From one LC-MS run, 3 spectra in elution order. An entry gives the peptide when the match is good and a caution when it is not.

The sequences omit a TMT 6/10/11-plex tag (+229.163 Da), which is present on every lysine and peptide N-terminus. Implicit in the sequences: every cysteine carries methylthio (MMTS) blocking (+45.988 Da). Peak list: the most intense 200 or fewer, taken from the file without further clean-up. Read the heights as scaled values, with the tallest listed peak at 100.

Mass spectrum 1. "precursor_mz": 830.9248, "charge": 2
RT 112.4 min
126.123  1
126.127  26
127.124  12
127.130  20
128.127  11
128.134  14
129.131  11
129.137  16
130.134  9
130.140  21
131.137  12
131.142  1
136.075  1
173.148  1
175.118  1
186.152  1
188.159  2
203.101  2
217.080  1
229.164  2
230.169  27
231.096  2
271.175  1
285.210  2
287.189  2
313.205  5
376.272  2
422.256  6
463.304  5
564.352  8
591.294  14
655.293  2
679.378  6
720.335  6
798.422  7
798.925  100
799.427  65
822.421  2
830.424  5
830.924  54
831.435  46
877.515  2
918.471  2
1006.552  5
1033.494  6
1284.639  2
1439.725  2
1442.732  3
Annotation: 798.925 (precursor-CH4SO++); 799.427 (precursor-CH4SO++ M+1); 830.924 (precursor++); 230.169 (intact tag); 126.127 (tag reporter); 130.140 (tag reporter); 127.130 (tag reporter); 129.137 (tag reporter); 128.134 (tag reporter); 591.294 (b3-CH4SO); 127.124 (tag reporter); 131.137 (tag reporter); 129.131 (tag reporter); 128.127 (tag reporter); 130.134 (tag reporter); 564.352 (y3); 679.378 (y4); 1033.494 (b7-CH4SO); 720.335 (b4-CH4SO); 1006.552 (y7); 463.304 (y2); 376.272 (y1); 655.293 (b3); 877.515 (y6); 918.471 (b6-CH4SO); 1284.639 (y9); 131.142 (tag reporter); 126.123 (tag reporter); 136.075 (immonium Y)
Match: M[Oxidation]YDEVVDTSK (confidence 0.99)
Mods: oxidation on M1
Molecular formula: C66[13C]8H119N13[15N]2O25S

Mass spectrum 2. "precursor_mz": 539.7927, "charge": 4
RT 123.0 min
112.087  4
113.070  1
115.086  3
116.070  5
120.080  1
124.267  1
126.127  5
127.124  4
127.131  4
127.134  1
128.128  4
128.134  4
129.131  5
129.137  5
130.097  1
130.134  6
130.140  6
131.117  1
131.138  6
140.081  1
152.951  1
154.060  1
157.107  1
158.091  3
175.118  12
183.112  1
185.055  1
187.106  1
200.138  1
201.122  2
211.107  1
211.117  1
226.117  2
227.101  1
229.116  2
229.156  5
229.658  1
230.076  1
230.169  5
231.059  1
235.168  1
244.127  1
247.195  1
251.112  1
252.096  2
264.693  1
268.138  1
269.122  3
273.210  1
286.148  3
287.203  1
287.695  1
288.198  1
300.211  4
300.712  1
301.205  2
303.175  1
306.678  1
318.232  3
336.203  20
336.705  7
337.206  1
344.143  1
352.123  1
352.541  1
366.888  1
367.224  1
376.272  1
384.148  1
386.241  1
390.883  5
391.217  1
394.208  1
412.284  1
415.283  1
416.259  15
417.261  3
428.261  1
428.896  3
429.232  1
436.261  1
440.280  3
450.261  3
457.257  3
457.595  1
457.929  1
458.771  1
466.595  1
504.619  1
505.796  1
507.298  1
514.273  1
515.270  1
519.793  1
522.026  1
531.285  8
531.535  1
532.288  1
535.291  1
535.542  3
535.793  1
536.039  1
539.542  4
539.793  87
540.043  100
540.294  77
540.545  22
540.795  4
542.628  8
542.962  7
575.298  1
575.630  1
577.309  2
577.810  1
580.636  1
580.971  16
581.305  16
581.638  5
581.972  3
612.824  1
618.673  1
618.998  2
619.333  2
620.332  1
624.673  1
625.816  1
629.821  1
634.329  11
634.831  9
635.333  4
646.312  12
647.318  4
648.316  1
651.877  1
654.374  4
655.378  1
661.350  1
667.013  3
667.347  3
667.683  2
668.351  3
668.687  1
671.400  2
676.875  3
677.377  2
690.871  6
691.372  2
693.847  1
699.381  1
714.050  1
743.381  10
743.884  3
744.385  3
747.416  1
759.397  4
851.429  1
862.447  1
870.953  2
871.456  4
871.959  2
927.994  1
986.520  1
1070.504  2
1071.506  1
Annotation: 540.043 (precursor++++ M+1); 539.793 (precursor++++); 540.294 (precursor++++ M+2); 540.545 (precursor++++ M+3); 336.203 (b4++); 580.971 (b13+++); 581.305 (b13+++ M+1); 416.259 (y3); 175.118 (y1); 646.312 (y5); 634.329 (b9-NH3++); 743.381 (y12++); 634.831 (b9-NH3++ M+1); 531.285 (y4); 542.628 (b12+++); 542.962 (b12+++ M+1); 336.705 (b4++ M+1); 690.871 (b10-NH3++); 130.134 (tag reporter); 130.140 (tag reporter); 131.138 (tag reporter); 581.638 (b13+++ M+2); 390.883 (b8+++); 229.156 (b2++); 230.169 (intact tag); 129.131 (tag reporter); 126.127 (tag reporter); 129.137 (tag reporter); 127.124 (tag reporter); 871.456 (b13++ M+1); 759.397 (y6); 128.128 (tag reporter); 654.374 (b4-NH3); 128.134 (tag reporter); 127.131 (tag reporter); 635.333 (b9-NH3++ M+2); 647.318 (y5 M+1); 112.087 (immonium R-NH3); 743.884 (y12++ M+1); 450.261 (b6++); 440.280 (b2-NH3); 428.896 (b9+++); 158.091 (y1-NH3); 744.385 (y12++ M+2); 286.148 (y2-NH3); 417.261 (y3 M+1); 581.972 (b13+++ M+3); 535.542 (precursor-NH3++++); 671.400 (b4); 870.953 (b13++); 871.959 (b13++ M+2); 691.372 (b10-NH3++ M+1); 577.309 (b8-NH3++); 201.122 (int VE-CO); 301.205 (b1); 229.116 (int VE); 535.793 (precursor-NH3++++ M+1); 577.810 (b8-NH3++ M+1); 535.291 (precursor-H2O++++); 429.232 (b9+++ M+1); 532.288 (y4 M+1); 303.175 (y2); 344.143 (int DVE); 519.793 (b7-NH3++); 655.378 (b4-NH3 M+1); 391.217 (b8+++ M+1); 661.350 (b15+++); 862.447 (b13-NH3++); 699.381 (b10++); 536.039 (precursor-NH3++++ M+2); 986.520 (y8); 157.107 (y1-H2O); 229.658 (b2++ M+1); 693.847 (y11++); 337.206 (b4++ M+2); 466.595 (b10+++); 747.416 (b11-NH3++); 648.316 (y5 M+2); 273.210 (a1); 352.541 (b7+++); 231.059 (int DD); 230.076 (int DN); 127.134 (tag reporter); 211.107 (int VE-H2O)
Match: ARVDVERDNLIDDLQR (confidence 0.99)
Mods: only the fixed ones
Molecular formula: C87[13C]4H155N28[15N]O31

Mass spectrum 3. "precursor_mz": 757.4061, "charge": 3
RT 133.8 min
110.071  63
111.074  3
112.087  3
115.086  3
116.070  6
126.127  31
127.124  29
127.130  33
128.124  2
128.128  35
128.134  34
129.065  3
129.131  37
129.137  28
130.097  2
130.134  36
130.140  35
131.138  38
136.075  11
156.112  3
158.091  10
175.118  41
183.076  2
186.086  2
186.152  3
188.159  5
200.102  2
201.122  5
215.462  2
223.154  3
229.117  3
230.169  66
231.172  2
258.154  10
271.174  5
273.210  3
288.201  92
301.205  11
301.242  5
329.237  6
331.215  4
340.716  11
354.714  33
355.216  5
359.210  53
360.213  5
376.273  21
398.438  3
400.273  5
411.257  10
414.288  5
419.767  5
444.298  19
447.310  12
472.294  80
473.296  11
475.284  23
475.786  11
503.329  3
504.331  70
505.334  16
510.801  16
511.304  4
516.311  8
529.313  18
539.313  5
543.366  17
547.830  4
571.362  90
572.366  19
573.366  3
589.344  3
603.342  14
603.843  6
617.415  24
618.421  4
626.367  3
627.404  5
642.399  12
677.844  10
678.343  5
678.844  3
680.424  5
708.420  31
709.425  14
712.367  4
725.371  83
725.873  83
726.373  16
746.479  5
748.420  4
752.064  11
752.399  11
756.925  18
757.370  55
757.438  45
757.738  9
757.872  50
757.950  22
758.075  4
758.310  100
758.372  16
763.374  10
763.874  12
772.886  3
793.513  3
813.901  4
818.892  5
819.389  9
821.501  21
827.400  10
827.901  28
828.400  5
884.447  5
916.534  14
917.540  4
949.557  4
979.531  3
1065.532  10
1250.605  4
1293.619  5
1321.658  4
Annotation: 571.362 (b3); 472.294 (b2); 504.331 (y3); 230.169 (intact tag); 110.071 (immonium H); 359.210 (b1); 131.138 (tag reporter); 129.131 (tag reporter); 130.134 (tag reporter); 128.128 (tag reporter); 130.140 (tag reporter); 128.134 (tag reporter); 354.714 (b4++); 127.130 (tag reporter); 708.420 (b4); 126.127 (tag reporter); 127.124 (tag reporter); 129.137 (tag reporter); 617.415 (y4); 475.284 (b6++); 821.501 (b5); 376.273 (y1); 444.298 (a2); 572.366 (b3 M+1); 543.366 (a3); 505.334 (y3 M+1); 510.801 (b7++); 709.425 (b4 M+1); 916.534 (y7); 603.342 (b9++); 763.874 (b12++ M+1); 447.310 (y2); 473.296 (b2 M+1); 475.786 (b6++ M+1); 158.091 (int GQ-CO); 677.844 (b10++); 1065.532 (y8); 763.374 (b12++); 827.400 (b13++); 411.257 (b5++); 819.389 (b13-NH3++ M+1); 603.843 (b9++ M+1); 360.213 (b1 M+1); 355.216 (b4++ M+1); 539.313 (b8++); 818.892 (b13-NH3++); 678.343 (b10++ M+1); 680.424 (a4); 511.304 (b7++ M+1); 917.540 (y7 M+1); 618.421 (y4 M+1); 1321.658 (y11); 949.557 (b6); 331.215 (a1); 1250.605 (y10); 678.844 (b10++ M+2); 793.513 (a5); 111.074 (immonium H M+1); 573.366 (b3 M+2); 129.065 (int AG); 200.102 (int QA); 231.172 (intact tag M+1); 128.124 (tag reporter); 186.086 (int GQ)
Match: EIVHIQAGQCGNQIGAK (confidence 0.50); EIVHLQAGQCGNQIGAK (confidence 0.50)
Mass alone cannot separate the I and L versions.

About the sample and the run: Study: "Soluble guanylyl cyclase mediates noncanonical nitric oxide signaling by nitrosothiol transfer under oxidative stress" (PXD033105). Organisms in this study: Mus musculus and Rattus norvegicus. Peptides were produced with trypsin as the protease. Instrument of acquisition: Q Exactive HF.